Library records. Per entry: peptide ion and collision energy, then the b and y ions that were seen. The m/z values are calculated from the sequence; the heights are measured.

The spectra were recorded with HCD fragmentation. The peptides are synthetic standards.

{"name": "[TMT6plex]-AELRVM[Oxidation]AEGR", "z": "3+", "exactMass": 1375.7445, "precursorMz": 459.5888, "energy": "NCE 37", "ms2": [[175.12, 34.8, "y1"], [232.14, 83.7, "y2"], [301.21, 23.9, "b1"], [339.67, 1.1, "y6^2+"], [350.22, 38.0, "b4^2+"], [361.18, 14.1, "y3"], [399.76, 5.4, "b5^2+"], [430.25, 100.0, "b2"], [432.22, 41.3, "y4"], [473.27, 4.3, "b6^2+"], [474.26, 14.1, "y8^2+"], [508.79, 4.3, "b7^2+"], [538.78, 2.2, "y9^2+"], [543.33, 28.3, "b3"], [573.31, 7.6, "b8^2+"], [601.82, 5.4, "b9^2+"], [678.32, 5.4, "y6"]]}

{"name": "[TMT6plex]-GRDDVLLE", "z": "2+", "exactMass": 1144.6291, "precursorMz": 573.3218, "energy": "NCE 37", "ms2": [[148.06, 8.0, "y1"], [261.14, 15.0, "y2"], [337.18, 100.0, "b4^2+"], [386.71, 28.0, "b5^2+"], [443.25, 49.0, "b6^2+"], [499.80, 27.0, "b7^2+"], [558.32, 2.0, "b3"], [673.35, 8.0, "b4"], [772.42, 6.0, "b5"], [885.50, 10.0, "b6"], [998.58, 1.0, "b7"]]}

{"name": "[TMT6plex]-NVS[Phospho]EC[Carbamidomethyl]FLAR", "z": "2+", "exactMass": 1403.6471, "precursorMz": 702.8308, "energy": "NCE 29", "ms2": [[175.12, 100.0, "y1"], [246.16, 21.0, "y2"], [344.21, 54.0, "b1"], [359.24, 18.0, "y3"], [443.28, 32.0, "b2"], [506.31, 16.0, "y4"], [666.34, 55.0, "y5"], [795.38, 47.0, "y6"], [1046.42, 10.0, "b6"], [1159.51, 11.0, "b7"]]}

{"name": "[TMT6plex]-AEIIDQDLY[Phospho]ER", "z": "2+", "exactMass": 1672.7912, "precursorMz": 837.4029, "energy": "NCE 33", "ms2": [[175.12, 59.0, "y1"], [301.21, 36.0, "b1"], [304.16, 8.0, "y2"], [430.25, 66.0, "b2"], [543.33, 52.0, "b3"], [547.19, 10.0, "y3"], [656.42, 34.0, "b4"], [660.28, 89.0, "y4"], [771.45, 100.0, "b5"], [775.30, 11.0, "y5"], [899.50, 11.0, "b6"], [903.36, 22.0, "y6"], [1014.53, 63.0, "b7"], [1018.39, 20.0, "y7"], [1127.61, 12.0, "b8"], [1131.47, 18.0, "y8"], [1244.56, 13.0, "y9"], [1370.64, 7.0, "b9"], [1373.60, 8.0, "y10"], [1499.69, 13.0, "b10"]]}

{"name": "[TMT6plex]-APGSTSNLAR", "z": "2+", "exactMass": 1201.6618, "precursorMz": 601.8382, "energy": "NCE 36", "ms2": [[175.12, 35.0, "y1"], [301.21, 64.0, "b1"], [451.74, 7.0, "y9^2+"], [542.31, 4.0, "b4"], [643.36, 7.0, "b5"], [661.36, 3.0, "y6"], [730.39, 9.0, "b6"], [748.39, 2.0, "y7"], [805.42, 7.0, "y8"], [844.44, 20.0, "b7"], [902.47, 100.0, "y9"], [957.52, 8.0, "b8"], [1028.56, 10.0, "b9"]]}

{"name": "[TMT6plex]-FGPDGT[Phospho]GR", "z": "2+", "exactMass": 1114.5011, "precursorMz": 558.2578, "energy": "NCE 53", "ms2": [[175.12, 100.0, "y1"], [232.14, 30.0, "y2"], [377.24, 41.0, "b1"], [434.26, 87.0, "b2"], [531.31, 4.0, "b3"], [646.34, 25.0, "b4"], [703.36, 6.0, "b5"]]}

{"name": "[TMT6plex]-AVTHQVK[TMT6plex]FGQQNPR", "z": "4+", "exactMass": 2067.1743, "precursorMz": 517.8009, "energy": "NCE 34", "ms2": [[175.12, 3.0, "y1"], [272.17, 9.1, "y2"], [301.21, 6.1, "b1"], [319.69, 39.4, "b4^2+"], [383.72, 100.0, "b5^2+"], [386.21, 6.1, "y3"], [400.28, 18.2, "b2"], [408.26, 48.5, "b7^3+"], [433.26, 18.2, "b6^2+"], [457.28, 21.2, "b8^3+"], [476.29, 9.1, "b9^3+"], [477.61, 6.1, "y10^3+"], [501.32, 69.7, "b3"], [518.98, 12.1, "b10^3+"], [523.29, 21.2, "y11^3+"], [561.66, 6.1, "b11^3+"], [599.68, 6.1, "b12^3+"], [602.34, 90.9, "y8^2+"], [611.89, 3.0, "b7^2+"], [632.03, 3.0, "b13^3+"], [638.38, 39.4, "b4"], [642.33, 9.1, "y5"], [651.88, 97.0, "y9^2+"], [699.35, 18.2, "y6"], [715.91, 87.9, "y10^2+"], [784.44, 3.0, "y11^2+"], [846.42, 12.1, "y7"]]}

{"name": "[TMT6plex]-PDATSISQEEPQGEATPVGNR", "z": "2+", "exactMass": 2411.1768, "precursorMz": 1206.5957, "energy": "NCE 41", "ms2": [[175.12, 19.0, "y1"], [289.16, 3.0, "y2"], [327.22, 1.0, "b1"], [346.18, 9.0, "y3"], [442.25, 100.0, "b2"], [445.25, 2.0, "y4"], [513.29, 26.0, "b3"], [542.30, 26.0, "y5"], [614.33, 20.0, "b4"], [643.35, 5.0, "y6"], [701.37, 30.0, "b5"], [714.39, 15.0, "y7"], [814.45, 11.0, "b6"], [843.43, 2.0, "y8"], [900.45, 6.0, "y9"], [901.48, 8.0, "b7"], [1028.51, 1.0, "y10"], [1029.54, 6.0, "b8"], [1125.56, 22.0, "y11"], [1158.58, 7.0, "b9"], [1254.61, 4.0, "y12"], [1287.63, 7.0, "b10"], [1383.65, 1.0, "y13"], [1598.74, 3.0, "y15"]]}

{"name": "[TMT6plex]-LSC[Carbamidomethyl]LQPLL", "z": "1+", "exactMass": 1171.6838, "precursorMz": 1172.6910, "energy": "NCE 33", "ms2": [[245.19, 3.0, "y2"], [342.24, 6.0, "y3"], [343.25, 18.0, "b1"], [430.29, 13.0, "b2"], [470.30, 1.0, "y4"], [590.32, 35.0, "b3"], [703.40, 45.0, "b4"], [831.46, 100.0, "b5"], [928.51, 3.0, "b6"], [1041.60, 8.0, "b7"]]}

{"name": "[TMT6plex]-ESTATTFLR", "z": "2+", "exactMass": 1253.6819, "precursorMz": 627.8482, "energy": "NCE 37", "ms2": [[175.12, 100.0, "y1"], [288.20, 8.0, "y2"], [359.21, 32.0, "b1"], [435.27, 7.0, "y3"], [446.24, 13.0, "b2"], [536.32, 6.0, "y4"], [547.29, 18.0, "b3"], [618.33, 33.0, "b4"], [637.37, 6.0, "y5"], [708.40, 9.0, "y6"], [719.38, 31.0, "b5"], [809.45, 9.0, "y7"], [820.42, 49.0, "b6"], [896.48, 37.0, "y8"], [967.49, 22.0, "b7"], [1080.58, 13.0, "b8"]]}